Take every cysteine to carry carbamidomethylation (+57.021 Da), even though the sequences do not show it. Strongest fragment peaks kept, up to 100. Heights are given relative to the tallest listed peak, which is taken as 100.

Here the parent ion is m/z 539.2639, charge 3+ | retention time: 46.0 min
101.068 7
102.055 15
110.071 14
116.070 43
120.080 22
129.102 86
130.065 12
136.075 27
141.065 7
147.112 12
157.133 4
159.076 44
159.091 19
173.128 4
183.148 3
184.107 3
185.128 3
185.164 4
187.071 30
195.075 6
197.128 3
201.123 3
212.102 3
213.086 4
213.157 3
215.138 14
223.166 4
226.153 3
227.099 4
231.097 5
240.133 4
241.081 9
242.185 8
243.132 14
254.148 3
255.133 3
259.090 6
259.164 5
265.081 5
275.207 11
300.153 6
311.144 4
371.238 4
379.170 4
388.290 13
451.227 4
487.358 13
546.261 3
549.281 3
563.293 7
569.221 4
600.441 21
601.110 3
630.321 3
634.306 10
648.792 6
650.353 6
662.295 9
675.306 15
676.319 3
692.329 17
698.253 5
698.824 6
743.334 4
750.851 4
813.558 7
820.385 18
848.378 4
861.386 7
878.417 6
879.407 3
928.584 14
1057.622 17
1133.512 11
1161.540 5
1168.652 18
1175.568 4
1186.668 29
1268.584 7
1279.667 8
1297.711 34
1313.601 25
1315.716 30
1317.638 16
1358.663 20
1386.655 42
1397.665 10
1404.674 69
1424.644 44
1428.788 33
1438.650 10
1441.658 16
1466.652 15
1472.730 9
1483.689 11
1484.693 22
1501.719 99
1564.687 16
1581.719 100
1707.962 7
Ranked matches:
1. NPSRPWWERYQP: 0.99
PTMs: none | Chemical formula: C75H102N22O19 | Calculated monoisotopic mass: 1614.7692 Da | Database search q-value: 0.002 | Residues whose order the peaks leave open: P5-W6, R9-Q11
Explained peaks: 1501.72 is y11, 1404.67 is y10, 116.07 is y1, 1386.66 is y10-H2O, 136.08 is imm. Y, 1484.69 is y11-NH3, 159.09 is imm. W, 692.33 is y5, 1317.64 is y9, 102.06 is imm. E, 675.31 is y5-NH3, 1483.69 is b11-NH3, 861.39 is y6-NH3, 563.29 is y4, 878.42 is y6, 195.08 is b2-NH3, 1161.54 is y8, 227.10 is y2-NH3, 750.85 is b11++, 212.10 is b2, 546.26 is y4-NH3, 184.11 is a2

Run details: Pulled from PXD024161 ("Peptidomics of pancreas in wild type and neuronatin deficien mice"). The sample derives from Mus musculus. Sample details: material: pancreas; extract: peptides, guanidine HCl extraction and solid phase extraction, reduced and alkylated. Data were acquired on peptides that had not been treated with a protease. The mass spectrometer was Q Exactive.